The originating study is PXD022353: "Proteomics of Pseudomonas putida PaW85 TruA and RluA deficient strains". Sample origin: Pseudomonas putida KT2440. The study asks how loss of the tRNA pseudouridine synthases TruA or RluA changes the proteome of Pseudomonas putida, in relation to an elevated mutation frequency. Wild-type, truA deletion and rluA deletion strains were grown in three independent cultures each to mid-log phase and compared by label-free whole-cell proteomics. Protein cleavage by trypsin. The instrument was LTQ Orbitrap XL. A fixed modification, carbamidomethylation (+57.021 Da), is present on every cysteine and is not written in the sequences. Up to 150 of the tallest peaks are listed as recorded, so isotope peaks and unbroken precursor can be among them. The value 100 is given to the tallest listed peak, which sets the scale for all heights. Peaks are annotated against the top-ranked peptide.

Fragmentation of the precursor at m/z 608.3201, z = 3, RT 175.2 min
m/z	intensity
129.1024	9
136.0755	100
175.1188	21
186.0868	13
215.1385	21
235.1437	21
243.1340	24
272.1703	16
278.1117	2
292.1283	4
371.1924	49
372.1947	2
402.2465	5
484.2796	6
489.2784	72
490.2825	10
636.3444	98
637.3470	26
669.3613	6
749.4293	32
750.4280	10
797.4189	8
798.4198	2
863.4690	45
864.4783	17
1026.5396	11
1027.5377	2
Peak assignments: 175.1188 y1, 402.2465 y3, 489.2784 y4, 636.3444 y5, 749.4293 y6, 863.4690 y7, 1026.5396 y8, 243.1340 b2, 371.1924 b3, 484.2796 b4, 669.3613 b6, 797.4189 b7, 215.1385 a2, 186.0868 int. GQ, 278.1117 int. YN, 292.1283 int. QY, 136.0755 imm Y, 372.1947 b3 M+1, 490.2825 y4 M+1, 637.3470 y5 M+1, 750.4280 y6 M+1, 798.4198 b7 M+1, 864.4783 y7 M+1, 1027.5377 y8 M+1
Proposed peptide: LEQIGQQYNLFSQVR [firm, 99%]
Modifications: none
Monoisotopic mass: 1821.9373 Da
Precursor mass error: +0.6 ppm
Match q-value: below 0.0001
From protein: Acetylornithine aminotransferase (argD, P59319)
Protein's organism: Pseudomonas putida
Order taken from the database: L1-E2, G5-Q6, Q13-V14